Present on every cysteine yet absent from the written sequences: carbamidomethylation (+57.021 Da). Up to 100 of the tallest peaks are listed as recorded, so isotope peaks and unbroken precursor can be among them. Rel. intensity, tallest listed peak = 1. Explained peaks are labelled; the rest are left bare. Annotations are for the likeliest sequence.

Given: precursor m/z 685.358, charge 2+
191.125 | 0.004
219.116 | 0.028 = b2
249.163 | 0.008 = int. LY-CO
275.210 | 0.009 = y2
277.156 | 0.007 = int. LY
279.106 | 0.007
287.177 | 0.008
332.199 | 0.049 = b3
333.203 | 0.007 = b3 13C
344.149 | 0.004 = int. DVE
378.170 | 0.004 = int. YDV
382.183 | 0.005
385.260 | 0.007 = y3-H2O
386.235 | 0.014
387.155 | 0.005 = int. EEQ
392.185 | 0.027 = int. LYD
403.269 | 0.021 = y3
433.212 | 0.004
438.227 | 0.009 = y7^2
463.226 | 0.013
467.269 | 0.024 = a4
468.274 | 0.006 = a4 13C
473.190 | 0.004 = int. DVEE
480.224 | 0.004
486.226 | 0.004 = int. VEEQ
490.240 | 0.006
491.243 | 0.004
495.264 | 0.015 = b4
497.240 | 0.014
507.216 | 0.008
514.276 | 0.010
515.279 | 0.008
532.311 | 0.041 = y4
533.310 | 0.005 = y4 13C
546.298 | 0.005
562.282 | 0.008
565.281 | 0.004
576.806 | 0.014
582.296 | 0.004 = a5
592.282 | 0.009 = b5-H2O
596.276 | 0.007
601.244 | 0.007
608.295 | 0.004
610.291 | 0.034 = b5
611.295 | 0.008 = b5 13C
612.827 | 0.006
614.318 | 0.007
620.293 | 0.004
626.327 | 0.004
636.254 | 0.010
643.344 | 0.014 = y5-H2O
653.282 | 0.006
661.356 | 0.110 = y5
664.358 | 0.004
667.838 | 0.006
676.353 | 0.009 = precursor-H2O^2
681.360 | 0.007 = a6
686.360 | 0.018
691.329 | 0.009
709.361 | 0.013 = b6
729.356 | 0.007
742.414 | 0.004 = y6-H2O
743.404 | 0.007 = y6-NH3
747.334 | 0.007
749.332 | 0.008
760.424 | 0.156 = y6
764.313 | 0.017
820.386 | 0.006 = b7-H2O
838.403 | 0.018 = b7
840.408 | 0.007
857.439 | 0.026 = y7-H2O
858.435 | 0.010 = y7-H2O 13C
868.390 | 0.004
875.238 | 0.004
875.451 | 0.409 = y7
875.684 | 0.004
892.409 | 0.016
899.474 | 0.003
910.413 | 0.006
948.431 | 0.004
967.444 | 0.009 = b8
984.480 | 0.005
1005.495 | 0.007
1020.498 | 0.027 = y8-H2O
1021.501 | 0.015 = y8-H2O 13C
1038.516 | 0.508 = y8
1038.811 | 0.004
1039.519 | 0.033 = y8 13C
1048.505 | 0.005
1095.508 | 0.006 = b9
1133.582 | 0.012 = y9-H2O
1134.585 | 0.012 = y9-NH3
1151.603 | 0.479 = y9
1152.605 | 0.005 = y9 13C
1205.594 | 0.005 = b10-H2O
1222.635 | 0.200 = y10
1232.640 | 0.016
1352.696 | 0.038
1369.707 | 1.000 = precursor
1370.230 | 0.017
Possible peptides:
* FALYDVEEQKK [99%]
Mods: none
Intensity explained: 89%
Backbone bonds with an ion: 9 of 10
Observed mass: 1368.701 Da
Stretches of unproven order: none

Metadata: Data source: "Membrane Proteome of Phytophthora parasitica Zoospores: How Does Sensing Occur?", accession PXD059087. Source organism: Phytophthora nicotianae. Sample conditions: material: zoospore flagella membrane fraction; time: zoospore stage; medium: V8 liquid medium, then 2% water agar for 7 days, zoospores released in water; extract: membrane-enriched (Mem-PER), SDS-PAGE gel band in-gel tryptic digest. The protease here was trypsin. Instrument for these spectra: timsTOF Pro.